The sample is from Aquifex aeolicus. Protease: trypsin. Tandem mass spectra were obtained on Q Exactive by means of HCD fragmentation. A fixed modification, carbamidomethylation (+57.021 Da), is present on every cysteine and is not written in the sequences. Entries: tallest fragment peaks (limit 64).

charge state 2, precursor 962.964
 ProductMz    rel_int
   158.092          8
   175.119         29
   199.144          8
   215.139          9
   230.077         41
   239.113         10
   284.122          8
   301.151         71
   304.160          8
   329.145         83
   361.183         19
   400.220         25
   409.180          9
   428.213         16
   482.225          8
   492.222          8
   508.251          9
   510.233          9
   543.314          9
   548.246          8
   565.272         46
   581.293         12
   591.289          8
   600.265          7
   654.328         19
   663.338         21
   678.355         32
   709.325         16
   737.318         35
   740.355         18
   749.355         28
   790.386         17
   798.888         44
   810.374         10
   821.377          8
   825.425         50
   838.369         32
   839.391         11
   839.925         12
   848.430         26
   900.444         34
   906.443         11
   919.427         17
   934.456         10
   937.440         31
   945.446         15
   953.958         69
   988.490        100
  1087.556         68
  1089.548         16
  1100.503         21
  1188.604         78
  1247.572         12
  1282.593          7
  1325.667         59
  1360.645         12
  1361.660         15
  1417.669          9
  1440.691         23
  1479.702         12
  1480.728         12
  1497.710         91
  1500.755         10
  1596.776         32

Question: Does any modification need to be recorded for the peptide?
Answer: No, nothing to report.

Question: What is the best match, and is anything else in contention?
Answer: GGDVVGDHTVYFLGFGER
ID confidence: very strong
Alternatives: none close

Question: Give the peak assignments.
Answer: {"y1": 175.119, "y2": 304.160, "y3": 361.183, "y4": 508.251, "y5": 565.272, "y6": 678.355, "y7": 825.425, "y8": 988.490, "y9": 1087.556, "y10": 1188.604, "y11": 1325.667, "y11++": 663.338, "y12": 1440.691, "y13": 1497.710, "y13++": 749.355, "y14": 1596.776, "y14++": 798.888, "y15++": 848.430, "y17++": 934.456, "b3": 230.077, "b4": 329.145, "b5": 428.213, "b7": 600.265, "b8": 737.318, "b9": 838.369, "b10": 937.440, "b11": 1100.503, "b12": 1247.572, "b13": 1360.645, "b14": 1417.669, "y1-NH3": 158.092, "y5-NH3": 548.246, "y11-H2O++": 654.328, "y13-H2O": 1479.702, "y13-H2O++": 740.355, "y14-NH3++": 790.386, "y15-NH3++": 839.925, "b10-H2O": 919.427, "a4": 301.151, "a5": 400.220, "a8": 709.325, "a9": 810.374, "parent-H2O++": 953.958, "int. VV": 199.144, "int. HT": 239.113, "int. VGDH": 409.180}

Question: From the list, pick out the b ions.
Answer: b3, b4, b5, b7, b8, b9, b10, b11, b12, b13 and b14.

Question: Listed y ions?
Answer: y1, y2, y3, y4, y5, y6, y7, y8, y9, y10, y11, y12, y13, y14, y15 and y17.

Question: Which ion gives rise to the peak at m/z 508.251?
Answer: The signal at m/z 508.251 is annotated y4: the last 4 residues (FGER), charge 1+.